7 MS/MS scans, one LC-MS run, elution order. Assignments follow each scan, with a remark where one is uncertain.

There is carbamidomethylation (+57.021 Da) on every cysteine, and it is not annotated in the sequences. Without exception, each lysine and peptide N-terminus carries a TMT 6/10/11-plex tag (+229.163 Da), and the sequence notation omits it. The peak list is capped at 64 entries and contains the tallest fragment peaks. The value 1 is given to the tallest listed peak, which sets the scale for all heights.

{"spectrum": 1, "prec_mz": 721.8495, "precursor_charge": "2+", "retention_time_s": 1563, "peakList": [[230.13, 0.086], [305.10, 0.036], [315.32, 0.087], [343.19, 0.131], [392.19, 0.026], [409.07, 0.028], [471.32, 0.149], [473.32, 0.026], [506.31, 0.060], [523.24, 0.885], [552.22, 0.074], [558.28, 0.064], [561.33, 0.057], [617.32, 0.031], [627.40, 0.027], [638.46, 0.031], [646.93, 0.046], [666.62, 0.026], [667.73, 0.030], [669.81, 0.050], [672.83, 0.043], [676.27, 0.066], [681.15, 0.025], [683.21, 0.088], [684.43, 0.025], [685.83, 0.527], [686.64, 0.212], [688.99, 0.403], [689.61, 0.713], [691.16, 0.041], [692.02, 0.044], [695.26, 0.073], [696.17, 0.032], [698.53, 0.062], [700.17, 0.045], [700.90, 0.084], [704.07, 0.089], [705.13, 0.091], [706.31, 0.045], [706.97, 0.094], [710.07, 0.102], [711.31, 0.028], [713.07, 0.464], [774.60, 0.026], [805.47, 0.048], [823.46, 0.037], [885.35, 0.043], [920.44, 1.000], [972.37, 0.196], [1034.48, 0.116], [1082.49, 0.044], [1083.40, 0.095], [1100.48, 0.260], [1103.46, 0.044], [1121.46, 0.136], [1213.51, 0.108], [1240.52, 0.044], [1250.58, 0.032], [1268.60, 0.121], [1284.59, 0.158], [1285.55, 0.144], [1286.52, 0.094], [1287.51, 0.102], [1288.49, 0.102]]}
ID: LQSCSDNSFR (confidence 0.99)
Modifications: only the fixed ones | Theoretical neutral mass: 1441.6823 Da | Precursor mass error: +1.5 ppm | Protein match: BH3-interacting domain death agonist (BID, P55957)
Matched peaks: 523.24 is y4, 885.35 is y7, 972.37 is y8, 1100.48 is y9, 343.19 is b1, 471.32 is b2, 558.28 is b3, 805.47 is b5, 920.44 is b6, 1034.48 is b7, 1121.46 is b8, 1268.60 is b9, 305.10 is y2-NH3, 392.19 is y3-NH3, 506.31 is y4-NH3, 1082.49 is y9-H2O, 1083.40 is y9-NH3, 1103.46 is b8-H2O, 1250.58 is b9-H2O, 315.32 is a1, 713.07 is prec-H2O++

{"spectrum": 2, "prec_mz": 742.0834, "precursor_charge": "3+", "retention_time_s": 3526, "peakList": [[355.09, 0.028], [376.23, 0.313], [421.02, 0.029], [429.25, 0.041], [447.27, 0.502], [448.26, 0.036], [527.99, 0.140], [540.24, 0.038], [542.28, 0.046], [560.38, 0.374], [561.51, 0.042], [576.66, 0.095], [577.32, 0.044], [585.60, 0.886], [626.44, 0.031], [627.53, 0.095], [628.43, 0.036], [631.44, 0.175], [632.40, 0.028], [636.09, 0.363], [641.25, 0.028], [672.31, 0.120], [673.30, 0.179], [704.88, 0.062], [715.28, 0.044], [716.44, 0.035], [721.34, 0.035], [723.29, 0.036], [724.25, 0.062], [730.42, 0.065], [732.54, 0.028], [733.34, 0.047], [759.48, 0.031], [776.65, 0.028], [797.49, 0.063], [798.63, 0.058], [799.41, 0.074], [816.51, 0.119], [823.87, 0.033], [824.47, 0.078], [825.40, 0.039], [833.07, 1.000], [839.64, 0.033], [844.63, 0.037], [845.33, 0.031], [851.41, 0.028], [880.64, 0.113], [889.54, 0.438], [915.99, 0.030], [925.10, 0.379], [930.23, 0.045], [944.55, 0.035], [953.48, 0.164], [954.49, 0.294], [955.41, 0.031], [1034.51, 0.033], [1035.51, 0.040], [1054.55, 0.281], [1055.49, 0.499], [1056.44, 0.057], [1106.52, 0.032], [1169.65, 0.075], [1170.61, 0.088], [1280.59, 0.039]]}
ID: EQGQ(deam)APITPQQGQALAK (confidence 0.45); or EQ(deam)GQAPITPQQGQALAK (confidence 0.40); or EQGQAPITPQ(deam)QGQALAK (confidence 0.10)
Protein match: Rho-related GTP-binding protein RhoG (RHOG, P84095)
Matched peaks for the leading candidate: 376.23 is y1, 447.27 is y2, 560.38 is y3, 631.44 is y4, 759.48 is y5, 816.51 is y6, 944.55 is y7, 1169.65 is y9, 585.60 is y9++, 636.09 is y10++, 776.65 is y13++, 673.30 is b4, 954.49 is b7, 1055.49 is b8, 1280.59 is b10, 704.88 is b11++, 733.34 is b12++, 797.49 is b13++, 833.07 is b14++, 889.54 is b15++, 925.10 is b16++, 429.25 is y2-H2O, 799.41 is y6-NH3, 880.64 is b15-H2O++, 915.99 is b16-H2O++, 448.26 is y2 iso1, 561.51 is y3 iso1, 632.40 is y4 iso1, 955.41 is b7 iso1, 1056.44 is b8 iso1

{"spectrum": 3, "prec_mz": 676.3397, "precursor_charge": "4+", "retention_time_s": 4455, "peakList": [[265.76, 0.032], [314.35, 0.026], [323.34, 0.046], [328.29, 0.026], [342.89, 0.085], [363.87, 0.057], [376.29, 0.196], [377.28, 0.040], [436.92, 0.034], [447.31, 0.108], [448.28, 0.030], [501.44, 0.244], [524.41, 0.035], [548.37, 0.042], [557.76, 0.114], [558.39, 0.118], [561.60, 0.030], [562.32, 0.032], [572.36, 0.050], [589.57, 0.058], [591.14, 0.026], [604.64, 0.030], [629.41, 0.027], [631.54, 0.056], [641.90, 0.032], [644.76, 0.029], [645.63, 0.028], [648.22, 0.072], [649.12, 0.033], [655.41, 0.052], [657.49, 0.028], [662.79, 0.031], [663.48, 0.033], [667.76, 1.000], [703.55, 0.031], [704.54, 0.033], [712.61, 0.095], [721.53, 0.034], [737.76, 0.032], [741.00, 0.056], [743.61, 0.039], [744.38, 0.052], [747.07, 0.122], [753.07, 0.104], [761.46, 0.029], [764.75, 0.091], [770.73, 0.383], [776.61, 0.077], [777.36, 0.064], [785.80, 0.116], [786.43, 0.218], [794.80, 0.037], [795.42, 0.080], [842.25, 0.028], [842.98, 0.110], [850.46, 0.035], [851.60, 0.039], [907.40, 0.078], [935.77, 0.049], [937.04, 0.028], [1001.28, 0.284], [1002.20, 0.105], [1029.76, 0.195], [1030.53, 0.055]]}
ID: DQVTAQEIFQDN(deam)HEDGPTAK (confidence 0.90); or DQVTAQEIFQ(deam)DNHEDGPTAK (confidence 0.05)
Modifications: deamidation on N12 | Theoretical neutral mass: 2701.3237 Da | Precursor mass error: +2.2 ppm | Protein match: X-ray repair cross-complementing protein 5 (XRCC5, P13010)
Matched peaks for the leading candidate: 376.29 is y1, 447.31 is y2, 548.37 is y3, 657.49 is y10++, 721.53 is y11++, 851.60 is y13++, 572.36 is b3, 501.44 is b7++, 557.76 is b8++, 753.07 is b11++, 1029.76 is b16++, 712.61 is y11-H2O++, 785.80 is y12-H2O++, 1001.28 is b15++ or b7, 377.28 is y1 iso1, 448.28 is y2 iso1

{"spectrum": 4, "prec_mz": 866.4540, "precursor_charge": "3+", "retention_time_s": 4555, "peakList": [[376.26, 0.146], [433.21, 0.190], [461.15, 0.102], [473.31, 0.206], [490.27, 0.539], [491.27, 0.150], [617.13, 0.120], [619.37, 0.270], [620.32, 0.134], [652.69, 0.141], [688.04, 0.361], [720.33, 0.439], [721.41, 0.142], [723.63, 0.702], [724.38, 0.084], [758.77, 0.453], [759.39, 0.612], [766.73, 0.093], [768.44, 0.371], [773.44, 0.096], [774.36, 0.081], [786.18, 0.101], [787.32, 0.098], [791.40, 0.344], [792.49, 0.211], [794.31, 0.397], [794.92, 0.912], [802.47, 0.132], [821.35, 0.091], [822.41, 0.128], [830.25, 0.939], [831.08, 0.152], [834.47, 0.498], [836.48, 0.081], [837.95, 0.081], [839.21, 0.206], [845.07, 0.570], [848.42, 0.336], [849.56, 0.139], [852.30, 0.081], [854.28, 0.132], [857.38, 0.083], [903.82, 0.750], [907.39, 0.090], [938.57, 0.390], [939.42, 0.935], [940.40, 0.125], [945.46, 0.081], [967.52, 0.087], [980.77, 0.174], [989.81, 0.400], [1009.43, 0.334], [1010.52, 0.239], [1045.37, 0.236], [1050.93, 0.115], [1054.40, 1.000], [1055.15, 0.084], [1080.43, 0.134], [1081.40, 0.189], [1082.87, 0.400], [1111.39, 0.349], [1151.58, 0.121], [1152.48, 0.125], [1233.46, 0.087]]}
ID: KEEEEEAAAAAAM(ox)ATEGGK with an M+1 precursor (confidence 0.99)
Modifications: oxidation on M13 | Theoretical neutral mass: 2595.3306 Da | Protein match: Transcription factor Sp4 (SP4, Q02446)
Matched peaks: 376.26 is y1, 433.21 is y2, 490.27 is y3, 619.37 is y4, 720.33 is y5, 791.40 is y6, 938.57 is y7, 1009.43 is y8, 1080.43 is y9, 1151.58 is y10, 688.04 is b8++, 723.63 is b9++, 759.39 is b10++, 794.31 is b11++, 830.25 is b12++, 903.82 is b13++, 939.42 is b14++, 989.81 is b15++, 1054.40 is b16++, 1082.87 is b17++, 1111.39 is b18++, 773.44 is y6-H2O, 491.27 is y3 iso1, 620.32 is y4 iso1, 721.41 is y5 iso1, 792.49 is y6 iso1, 1010.52 is y8 iso1

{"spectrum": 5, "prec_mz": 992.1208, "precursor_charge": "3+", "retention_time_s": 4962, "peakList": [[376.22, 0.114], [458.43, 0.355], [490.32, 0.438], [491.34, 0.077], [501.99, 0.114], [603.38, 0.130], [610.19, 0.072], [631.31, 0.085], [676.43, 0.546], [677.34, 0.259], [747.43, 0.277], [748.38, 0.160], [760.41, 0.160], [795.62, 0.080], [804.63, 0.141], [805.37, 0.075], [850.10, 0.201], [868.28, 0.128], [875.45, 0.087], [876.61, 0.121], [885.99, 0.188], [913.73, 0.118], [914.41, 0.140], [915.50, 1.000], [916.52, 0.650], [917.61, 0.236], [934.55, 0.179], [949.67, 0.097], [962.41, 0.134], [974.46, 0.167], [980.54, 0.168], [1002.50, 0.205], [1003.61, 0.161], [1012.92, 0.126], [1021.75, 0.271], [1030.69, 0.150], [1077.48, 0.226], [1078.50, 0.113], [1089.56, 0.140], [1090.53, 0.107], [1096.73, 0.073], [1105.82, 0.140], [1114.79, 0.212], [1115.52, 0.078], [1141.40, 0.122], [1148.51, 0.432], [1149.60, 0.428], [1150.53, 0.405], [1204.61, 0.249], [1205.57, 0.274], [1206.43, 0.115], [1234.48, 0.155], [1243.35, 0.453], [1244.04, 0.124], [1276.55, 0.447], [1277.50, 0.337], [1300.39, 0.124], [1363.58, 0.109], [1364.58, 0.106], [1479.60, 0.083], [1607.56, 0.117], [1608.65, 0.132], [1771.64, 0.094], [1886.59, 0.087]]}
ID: QCLEDSDAGASN(deam)EYDSSPAAWNK (confidence 0.90)
Modifications: deamidation on N12 | Theoretical neutral mass: 2973.3340 Da | Precursor mass error: +2.2 ppm | Protein match: ATP-dependent DNA helicase Q1 (RECQL, P46063)
Matched peaks: 376.22 is y1, 490.32 is y2, 676.43 is y3, 747.43 is y4, 915.50 is y6, 458.43 is y6++, 1002.50 is y7, 501.99 is y7++, 1089.56 is y8, 1204.61 is y9, 850.10 is y13++, 914.41 is y15++, 949.67 is y16++, 631.31 is b3, 760.41 is b4, 875.45 is b5, 962.41 is b6, 1077.48 is b7, 1148.51 is b8, 1205.57 is b9, 1276.55 is b10, 1363.58 is b11, 1607.56 is b13, 804.63 is b13++, 1030.69 is b17++, 1114.79 is b19++, 1243.35 is b21++, 795.62 is b13-H2O++, 934.55 is b15-H2O++, 1300.39 is b22++ or y22-H2O++, 491.34 is y2 iso1, 677.34 is y3 iso1, 748.38 is y4 iso1, 916.52 is y6 iso1, 1003.61 is y7 iso1, 1078.50 is b7 iso1, 1090.53 is y8 iso1, 1206.43 is b9 iso1, 1277.50 is b10 iso1, 1364.58 is b11 iso1, 1608.65 is b13 iso1

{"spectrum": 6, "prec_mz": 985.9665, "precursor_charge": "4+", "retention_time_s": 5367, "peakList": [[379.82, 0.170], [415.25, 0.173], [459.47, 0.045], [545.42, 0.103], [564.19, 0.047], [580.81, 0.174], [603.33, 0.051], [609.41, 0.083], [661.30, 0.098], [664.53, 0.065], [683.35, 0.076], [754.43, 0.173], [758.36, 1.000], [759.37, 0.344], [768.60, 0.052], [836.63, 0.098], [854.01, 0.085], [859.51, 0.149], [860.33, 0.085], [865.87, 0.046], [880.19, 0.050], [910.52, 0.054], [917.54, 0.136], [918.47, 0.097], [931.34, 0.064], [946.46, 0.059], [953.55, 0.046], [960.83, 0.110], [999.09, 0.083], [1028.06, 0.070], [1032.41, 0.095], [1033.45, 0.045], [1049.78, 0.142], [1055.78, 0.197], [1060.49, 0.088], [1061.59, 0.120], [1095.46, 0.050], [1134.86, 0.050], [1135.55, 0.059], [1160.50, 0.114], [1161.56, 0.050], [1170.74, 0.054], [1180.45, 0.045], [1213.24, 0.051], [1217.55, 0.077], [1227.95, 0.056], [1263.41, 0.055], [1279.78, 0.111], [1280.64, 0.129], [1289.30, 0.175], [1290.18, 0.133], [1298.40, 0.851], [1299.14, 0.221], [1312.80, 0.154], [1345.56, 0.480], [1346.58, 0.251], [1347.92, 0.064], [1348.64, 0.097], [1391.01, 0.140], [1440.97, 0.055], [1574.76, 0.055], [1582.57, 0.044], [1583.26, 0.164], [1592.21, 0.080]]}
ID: GQPGNAYDGAGQPSAAYLSM(ox)SQGAVANANSTPPPYER with an M+1 precursor (confidence 0.65); or GQPGNAYDGAGQ(deam)PSAAYLSM(ox)SQGAVANANSTPPPYER (confidence 0.15); or none of these (confidence 0.20)
Matched peaks for the leading candidate: 564.19 is y4, 661.30 is y5, 758.36 is y6, 379.82 is y6++, 859.51 is y7, 946.46 is y8, 1060.49 is y9, 880.19 is y17++, 953.55 is y18++, 1170.74 is y22++, 1298.40 is y25++, 1391.01 is y27++, 415.25 is b2, 683.35 is b5, 754.43 is b6, 917.54 is b7, 1032.41 is b8, 545.42 is b9++, 1160.50 is b10, 580.81 is b10++, 1217.55 is b11, 609.41 is b11++, 1345.56 is b12, 1263.41 is b24++, 1312.80 is b25++, 1440.97 is b28++, 1289.30 is y25-H2O++, 1061.59 is a9, 836.63 is y16++ or b16++, 759.37 is y6 iso1, 860.33 is y7 iso1, 918.47 is b7 iso1, 1033.45 is b8 iso1, 1161.56 is b10 iso1, 1346.58 is b12 iso1

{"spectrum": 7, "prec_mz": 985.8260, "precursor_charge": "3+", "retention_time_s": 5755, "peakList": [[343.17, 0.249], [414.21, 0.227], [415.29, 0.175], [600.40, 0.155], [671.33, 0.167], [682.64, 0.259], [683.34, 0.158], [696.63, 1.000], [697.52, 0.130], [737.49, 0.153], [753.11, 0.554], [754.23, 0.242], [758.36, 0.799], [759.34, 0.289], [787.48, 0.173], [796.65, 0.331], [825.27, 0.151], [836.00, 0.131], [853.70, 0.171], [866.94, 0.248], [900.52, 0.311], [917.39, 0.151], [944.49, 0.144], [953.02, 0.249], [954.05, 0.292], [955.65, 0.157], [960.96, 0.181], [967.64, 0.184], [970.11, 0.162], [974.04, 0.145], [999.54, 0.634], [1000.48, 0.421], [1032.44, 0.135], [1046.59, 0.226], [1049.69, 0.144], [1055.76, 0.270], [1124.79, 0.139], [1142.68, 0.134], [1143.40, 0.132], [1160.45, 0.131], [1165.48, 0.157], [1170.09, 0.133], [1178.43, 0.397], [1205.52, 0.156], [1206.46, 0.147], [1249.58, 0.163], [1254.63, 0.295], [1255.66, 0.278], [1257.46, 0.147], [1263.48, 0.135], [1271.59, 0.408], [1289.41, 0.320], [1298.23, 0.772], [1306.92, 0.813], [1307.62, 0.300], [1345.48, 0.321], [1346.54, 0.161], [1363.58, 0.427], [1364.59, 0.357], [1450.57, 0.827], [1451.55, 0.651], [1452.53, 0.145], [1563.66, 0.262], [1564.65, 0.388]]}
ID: LHQEYVPSAHLSGTCTCLAWAPAR with an M+1 precursor (confidence 0.99)
Modifications: only the fixed ones | Theoretical neutral mass: 2953.4530 Da | Protein match: WD repeat-containing protein 43 (WDR43, Q15061)
Matched peaks: 414.21 is y4, 600.40 is y5, 671.33 is y6, 944.49 is y8, 1205.52 is y10, 1363.58 is y12, 682.64 is y12++, 1450.57 is y13, 1563.66 is y14, 737.49 is b4, 900.52 is b5, 999.54 is b6, 1254.63 is b9, 696.63 is b10++, 753.11 is b11++, 796.65 is b12++, 825.27 is b13++, 955.65 is b15++, 1142.68 is b18++, 1178.43 is b19++, 1271.59 is b20++, 787.48 is b12-H2O++, 343.17 is y3 or b1, 1306.92 is y23++ or b21++, 1000.48 is b6 iso1, 1206.46 is y10 iso1, 1255.66 is b9 iso1, 1364.59 is y12 iso1, 1451.55 is y13 iso1

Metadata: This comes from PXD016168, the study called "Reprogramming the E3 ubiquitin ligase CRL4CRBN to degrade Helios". The analysed material came from Homo sapiens. The sample: run type: fraction series; strain: Jurkat; material: cells; health: T-cell acute lymphoblastic leukemia cell line; time: 4 hours; tmt channels: vehicle (DMSO) x3, ALV1 1 µM, ALV2 1 µM; fraction: 4. Digested with trypsin. Spectra were acquired by CID fragmentation; the instrument was Orbitrap Fusion Lumos. The fragment scans are low resolution (about ±0.5 m/z).